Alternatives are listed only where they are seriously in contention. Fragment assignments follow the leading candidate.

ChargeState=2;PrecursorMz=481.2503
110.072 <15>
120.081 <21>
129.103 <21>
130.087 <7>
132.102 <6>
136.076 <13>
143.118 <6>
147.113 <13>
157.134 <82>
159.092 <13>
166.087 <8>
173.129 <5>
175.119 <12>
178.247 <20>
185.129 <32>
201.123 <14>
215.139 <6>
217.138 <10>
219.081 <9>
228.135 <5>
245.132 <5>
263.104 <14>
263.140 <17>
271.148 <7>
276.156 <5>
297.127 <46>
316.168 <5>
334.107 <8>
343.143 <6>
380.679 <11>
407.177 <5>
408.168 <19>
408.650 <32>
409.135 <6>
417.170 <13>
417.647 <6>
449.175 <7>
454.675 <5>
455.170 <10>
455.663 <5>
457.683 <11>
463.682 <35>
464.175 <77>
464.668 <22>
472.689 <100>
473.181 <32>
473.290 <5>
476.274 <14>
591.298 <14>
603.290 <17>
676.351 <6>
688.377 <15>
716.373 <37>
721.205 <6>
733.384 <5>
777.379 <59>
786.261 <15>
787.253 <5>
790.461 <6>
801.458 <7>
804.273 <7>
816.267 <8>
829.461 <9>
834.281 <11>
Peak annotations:
| m/z | ion |
|---|---|
| 147.11 | y1 |
| 276.16 | y2 |
| 476.27 | y4 |
| 591.30 | y5 |
| 777.38 | y6 |
| 185.13 | b2 |
| 129.10 | y1-H2O |
| 130.09 | y1-NH3 |
| 380.68 | y6-NH3^2+ |
| 157.13 | a2 |
| 159.09 | Imm-W |
Best hit: AIWDSLEK
Probability: 0.90
Modifications: none | Calculated mass: 960.4916 Da | Precursor error: -5.8 ppm | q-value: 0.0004 | Precursor neutral mass: 960.486 Da | Peptide ends: one end was not made by the enzyme

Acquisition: Organism: Moorella thermoacetica ATCC 39073. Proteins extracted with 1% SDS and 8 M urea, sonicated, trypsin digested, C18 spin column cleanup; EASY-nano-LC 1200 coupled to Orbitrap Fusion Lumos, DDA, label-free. The sample: strain: ATCC 39073. Proteins were digested with trypsin. The instrument in this experiment was Orbitrap Fusion Lumos; ions were fragmented by HCD.